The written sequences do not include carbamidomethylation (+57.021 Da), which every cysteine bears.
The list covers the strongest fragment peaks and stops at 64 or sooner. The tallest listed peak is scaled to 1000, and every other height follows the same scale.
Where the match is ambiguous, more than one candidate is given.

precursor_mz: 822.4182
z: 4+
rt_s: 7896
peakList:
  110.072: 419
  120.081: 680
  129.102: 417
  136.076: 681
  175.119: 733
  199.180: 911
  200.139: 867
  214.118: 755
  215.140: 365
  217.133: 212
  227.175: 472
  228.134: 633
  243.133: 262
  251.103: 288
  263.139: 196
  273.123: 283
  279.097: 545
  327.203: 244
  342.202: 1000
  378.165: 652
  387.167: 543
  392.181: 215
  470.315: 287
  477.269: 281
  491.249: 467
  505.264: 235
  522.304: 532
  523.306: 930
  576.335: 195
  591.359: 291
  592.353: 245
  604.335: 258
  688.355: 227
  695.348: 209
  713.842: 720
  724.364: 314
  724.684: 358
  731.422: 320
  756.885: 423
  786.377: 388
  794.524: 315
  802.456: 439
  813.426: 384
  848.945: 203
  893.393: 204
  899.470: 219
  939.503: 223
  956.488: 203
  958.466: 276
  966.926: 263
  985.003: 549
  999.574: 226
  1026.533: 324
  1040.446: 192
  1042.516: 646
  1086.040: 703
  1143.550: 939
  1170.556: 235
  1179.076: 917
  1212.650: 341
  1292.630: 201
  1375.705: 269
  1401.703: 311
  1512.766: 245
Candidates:
  LLDYVVNIADSN[Deamidated]GNTALHYSVSHANFPVVR: 0.98
Chemical formula: C147H224N40O46 | Mass error: +0.6 ppm | Intensity explained: 74% | Bonds covered: 22 of 29 | Source protein: KN motif and ankyrin repeat domain-containing protein 2 (Kank2, Q8BX02) | Residues: 647-676 | Measured neutral mass: 3285.644 Da
Annotated peaks: 342.202 [b3], 1143.550 [y21²⁺], 1179.076 [y22²⁺], 199.180 [a2], 200.139 [internal-NI-CO], 214.118 [internal-VN], 175.119 [y1], 1086.040 [y20²⁺], 136.076 [immonium Y], 120.081 [immonium F], 378.165 [internal-DYV], 1042.516 [y19²⁺], 228.134 [internal-NI], 985.003 [y18²⁺], 279.097 [internal-DY], 227.175 [b2], 491.249 [internal-LDYV], 802.456 [y7], 756.885 [y13²⁺], 110.072 [immonium H], 786.377 [y22³⁺], 813.426 [y14²⁺], 1212.650 [y11], 1026.533 [y9], 731.422 [y6], 724.364 [y20³⁺], 251.103 [internal-YS], 470.315 [y4], 477.269 [a4], 1375.705 [y12], 604.335 [b5], 1512.766 [y13], 327.203 [internal-VNI], 1170.556 [y22-NH3²⁺], 505.264 [b4], 688.355 [y12²⁺], 939.503 [y8], 899.470 [y16²⁺], 392.181 [internal-LDY], 695.348 [y19³⁺], 848.945 [y15²⁺], 956.488 [b18²⁺], 1292.630 [y24²⁺], 263.139 [internal-YV], 576.335 [a5]

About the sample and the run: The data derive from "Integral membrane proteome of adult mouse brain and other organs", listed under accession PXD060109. Species of origin: Mus musculus. Sample details: genotype: wild type; material: bladder; extract: integral membrane fraction (carbonate-extracted); time: adult. Proteolytic enzyme: trypsin.